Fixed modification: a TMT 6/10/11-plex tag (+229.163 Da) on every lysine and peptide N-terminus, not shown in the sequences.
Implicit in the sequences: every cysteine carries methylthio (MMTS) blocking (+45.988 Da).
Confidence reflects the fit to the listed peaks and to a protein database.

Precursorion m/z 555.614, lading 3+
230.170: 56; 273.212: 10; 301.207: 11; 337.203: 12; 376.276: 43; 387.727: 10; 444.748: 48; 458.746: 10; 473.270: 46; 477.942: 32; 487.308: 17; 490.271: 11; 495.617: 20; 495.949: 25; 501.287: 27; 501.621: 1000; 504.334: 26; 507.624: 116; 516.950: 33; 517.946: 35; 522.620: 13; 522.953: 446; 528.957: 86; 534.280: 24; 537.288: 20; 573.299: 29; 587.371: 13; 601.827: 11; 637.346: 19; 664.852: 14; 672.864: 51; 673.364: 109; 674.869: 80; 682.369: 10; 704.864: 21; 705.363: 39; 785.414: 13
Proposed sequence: AFS[+79.9663]RENM[+15.9949]QK, 0.99
Formula: C62[13C]8H116N17[15N]2O23PS | Bond coverage: 3 of 8 | Observed mass: 1663.820 Da | Order not shown by the fragments: F2-M7
Marked peaks: 230.170 tag ion | 273.212 a(1) | 301.207 b(1) | 337.203 b(4)-H3PO4^2+ | 376.276 y(1) | 458.746 b(6)-H3PO4^2+ | 487.308 y(2)-NH3 | 504.334 y(2) | 522.953 precursor-H3PO4^3+ | 534.280 precursor-CH4SO^3+ | 587.371 y(3)-CH4SO

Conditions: Sampled organism(s): Mus musculus. Sample conditions: strain: C57BL/6J; material: quadriceps muscle; extract: TiO2 phosphopeptide enrichment (acetyl-lysine flow-through); sex: male; mixed groups: young, aged, aged + Corylin, pooled reference. Cleaved with trypsin. The measurements were made on Orbitrap Fusion Lumos.